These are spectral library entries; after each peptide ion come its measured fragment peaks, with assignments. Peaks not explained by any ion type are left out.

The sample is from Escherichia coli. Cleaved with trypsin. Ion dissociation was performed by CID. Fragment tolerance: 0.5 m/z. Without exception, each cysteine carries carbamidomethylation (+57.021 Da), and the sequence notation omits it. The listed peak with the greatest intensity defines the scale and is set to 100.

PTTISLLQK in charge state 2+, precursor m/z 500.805
171.1/7.9 <a2>
181.1/9.4 <b2-H2O>
199.1/14.9 <b2>
258.1/4.4 <y2-NH3>
282.1/12.8 <b3-H2O>
300.2/4.8 <b3>
388.3/7.9 <y3>
392.9/53.2 <y7-H2O²⁺>
395.2/8.2 <b4-H2O>
413.2/7.4 <b4>
484.2/19.5 <y4-NH3>
491.7/60.4 <prec-H2O²⁺>
588.3/40.1 <y5>
589.2/10.5 <y5 isotope>
595.3/4.8 <b6-H2O>
613.3/5.7 <b6>
701.4/28.7 <y6>
702.4/8.9 <y6 isotope>
784.5/14.8 <y7-H2O>
802.5/100.0 <y7>
803.5/36.7 <y7 isotope>
854.5/4.5 <b8>
903.6/23.5 <y8>
904.5/9.6 <y8 isotope>
Confidence: 99%

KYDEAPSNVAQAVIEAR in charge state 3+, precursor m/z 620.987
246.1/7.4 <y2>
375.2/22.6 <y3>
393.8/5.3 <y7²⁺>
429.3/8.6 <y8²⁺>
488.3/66.4 <y4>
489.3/14.9 <y4 isotope>
502.9/26.3 <b9²⁺>
536.1/8.3 <b4 or y10²⁺>
538.4/36.0 <b10²⁺>
587.3/47.1 <y5>
588.3/16.8 <y5 isotope>
602.4/33.0 <b11²⁺>
607.2/19.0 <b5>
615.0/10.8 <prec-H2O³⁺>
627.9/7.9 <y12²⁺>
637.7/42.3 <b12²⁺>
658.4/33.8 <y6>
659.3/5.4 <y6 isotope>
678.6/11.5 <b13-H2O²⁺>
687.5/100.0 <b13²⁺>
744.0/44.2 <b14²⁺>
786.5/33.4 <y7>
787.5/11.3 <y7 isotope>
808.6/33.7 <b15²⁺>
844.0/18.3 <b16²⁺>
857.5/17.0 <y8>
858.4/10.5 <y8 isotope>
905.5/6.1 <b8>
1004.4/7.6 <b9>
1075.5/8.6 <b10>
Confidence: 99%

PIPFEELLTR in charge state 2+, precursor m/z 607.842
183.1/7.4 <a2>
211.2/10.4 <b2>
502.9/71.8 <y8²⁺>
760.4/2.4 <y6>
939.5/2.5 <b8>
940.5/1.1 <b8 isotope>
1004.5/100.0 <y8>
1005.5/38.2 <y8 isotope>
Confidence: 99%

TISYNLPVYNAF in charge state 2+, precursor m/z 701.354
514.2/11.4 <y4>
515.3/3.6 <y4 isotope>
579.2/6.6 <b5>
595.2/4.5 <y5-H2O>
674.3/39.1 <b6-H2O>
692.4/55.1 <prec-H2O²⁺>
710.3/100.0 <y6>
711.3/22.4 <y6 isotope>
823.5/4.6 <y7>
888.5/13.5 <b8>
920.5/7.0 <y8-NH3>
921.6/4.2 <y8-NH3 isotope>
1051.5/9.7 <b9>
1052.5/4.0 <b9 isotope>
1165.6/5.2 <b10>
1236.6/6.3 <b11>
Confidence: 99%

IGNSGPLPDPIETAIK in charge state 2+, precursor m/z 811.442
411.2/4.6 <b5-H2O>
429.2/2.7 <b5>
432.3/5.1 <y4>
509.2/7.7 <b6-NH3>
561.3/5.9 <y5>
597.5/3.8 <y11²⁺>
621.3/10.4 <b7-H2O>
622.2/22.3 <b7-NH3>
623.3/3.7 <b7-NH3 isotope>
625.8/6.5 <y12²⁺>
639.3/9.3 <b7>
726.6/7.9 <y14²⁺>
771.5/40.0 <y7>
772.5/10.5 <y7 isotope>
802.6/21.8 <prec-H2O²⁺>
833.4/2.8 <b9-H2O>
834.3/3.4 <b9-NH3>
851.4/21.4 <b9>
852.4/3.7 <b9 isotope>
886.5/2.9 <y8>
983.5/100.0 <y9>
984.5/35.9 <y9 isotope>
1044.5/3.0 <b11-NH3>
1061.5/4.4 <b11>
1096.7/3.2 <y10>
1173.6/2.7 <b12-NH3>
1190.6/4.2 <b12>
1191.5/2.8 <b12 isotope>
1193.6/46.6 <y11>
1194.7/16.5 <y11 isotope>
1250.7/20.0 <y12>
1251.7/9.8 <y12 isotope>
1337.8/4.0 <y13>
1475.8/5.0 <b15>
Confidence: 99%